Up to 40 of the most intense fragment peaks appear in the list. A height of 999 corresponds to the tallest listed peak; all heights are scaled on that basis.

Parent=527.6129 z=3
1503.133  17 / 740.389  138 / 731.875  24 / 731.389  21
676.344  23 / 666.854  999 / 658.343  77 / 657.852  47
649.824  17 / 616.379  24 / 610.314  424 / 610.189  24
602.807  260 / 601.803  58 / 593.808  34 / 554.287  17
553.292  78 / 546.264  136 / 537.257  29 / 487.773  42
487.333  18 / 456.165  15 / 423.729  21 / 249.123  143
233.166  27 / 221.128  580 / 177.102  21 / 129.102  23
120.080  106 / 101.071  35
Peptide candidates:
1) TFLNMSRDELARK	0.98
Calculated monoisotopic mass: 1579.8141 Da | Error: +1.8 ppm | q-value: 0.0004 | Residues the ladder does not order: S6-D8, L10-K13
Fragment annotation: Imm-F = 120.080 | y(1)-H2O = 129.102 | a(2) = 221.128 | b(2) = 249.123 | y(4) = 487.333 | y(8)++ = 487.773 | y(9)++ = 553.292 | y(10)-NH3++ = 601.803 | y(10)++ = 610.314 | y(5) = 616.379 | y(11)-H2O++ = 657.852 | y(11)-NH3++ = 658.343 | y(11)++ = 666.854 | y(12)-H2O++ = 731.389 | y(12)-NH3++ = 731.875 | y(12)++ = 740.389

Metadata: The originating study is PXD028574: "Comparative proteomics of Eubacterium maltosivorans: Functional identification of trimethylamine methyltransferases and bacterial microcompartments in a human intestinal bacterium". Origin (species): Eubacterium maltosivorans. Cell pellets were sonicated, reduced (DTT), denatured (urea), alkylated (acrylamide), cleaned up by PAC on speedbeads, trypsin-digested overnight; peptides analysed by nanoLC-MS/MS on an Orbitrap Exploris 480. The sample: material: cells; medium: basal medium with 2.5 g/L peptone and 2.5 g/L yeast extract; treatment: betaine; dose: 20 mM; time: late exponential phase. Peptides were generated by digestion with trypsin. Fragmentation: HCD; instrument: Orbitrap Exploris 480.